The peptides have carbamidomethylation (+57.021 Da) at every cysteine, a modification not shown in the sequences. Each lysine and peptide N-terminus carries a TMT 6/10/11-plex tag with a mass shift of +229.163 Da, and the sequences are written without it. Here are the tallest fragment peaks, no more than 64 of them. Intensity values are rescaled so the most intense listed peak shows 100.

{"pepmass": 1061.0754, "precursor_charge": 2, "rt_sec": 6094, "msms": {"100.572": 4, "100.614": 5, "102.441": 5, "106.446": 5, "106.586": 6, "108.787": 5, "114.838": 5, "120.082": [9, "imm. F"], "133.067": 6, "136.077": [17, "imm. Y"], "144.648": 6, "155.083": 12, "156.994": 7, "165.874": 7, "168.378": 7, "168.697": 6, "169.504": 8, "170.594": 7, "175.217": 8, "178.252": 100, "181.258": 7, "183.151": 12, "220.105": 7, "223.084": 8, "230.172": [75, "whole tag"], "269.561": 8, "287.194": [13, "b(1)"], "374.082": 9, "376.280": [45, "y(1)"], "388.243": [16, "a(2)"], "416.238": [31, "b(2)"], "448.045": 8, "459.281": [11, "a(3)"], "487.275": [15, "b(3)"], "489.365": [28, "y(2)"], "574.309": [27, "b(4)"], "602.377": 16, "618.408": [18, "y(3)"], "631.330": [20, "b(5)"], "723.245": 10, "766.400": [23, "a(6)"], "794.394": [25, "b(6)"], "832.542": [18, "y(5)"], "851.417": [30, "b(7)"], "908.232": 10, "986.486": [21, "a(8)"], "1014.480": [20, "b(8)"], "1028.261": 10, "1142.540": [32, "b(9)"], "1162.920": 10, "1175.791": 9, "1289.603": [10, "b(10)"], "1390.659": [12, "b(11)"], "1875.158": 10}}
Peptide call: GEASGYGYQFTIELK
Reliability: 99%
Formula: C92[13C]8H151N19[15N]2O29 | Precursor mass error: +7.9 ppm | Explained intensity: 60% | Bonds covered: 14 of 14 | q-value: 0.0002 | Precursor neutral mass: 2120.136 Da | Order taken from the database: none

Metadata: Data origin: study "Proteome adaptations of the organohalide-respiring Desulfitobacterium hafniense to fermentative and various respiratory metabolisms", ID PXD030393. The sample is from Desulfitobacterium hafniense DCB-2. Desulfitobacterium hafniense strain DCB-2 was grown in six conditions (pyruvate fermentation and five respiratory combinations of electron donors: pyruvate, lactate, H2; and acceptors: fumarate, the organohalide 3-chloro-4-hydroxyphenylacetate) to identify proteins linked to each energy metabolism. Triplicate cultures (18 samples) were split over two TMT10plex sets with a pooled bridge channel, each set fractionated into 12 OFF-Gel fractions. Recorded for this sample: strain: DCB-2; material: cells; extract: OFF-Gel peptide fraction; fraction: 02. Digested with trypsin. For these measurements the instrument was Orbitrap Fusion Lumos and fragmentation was done by HCD.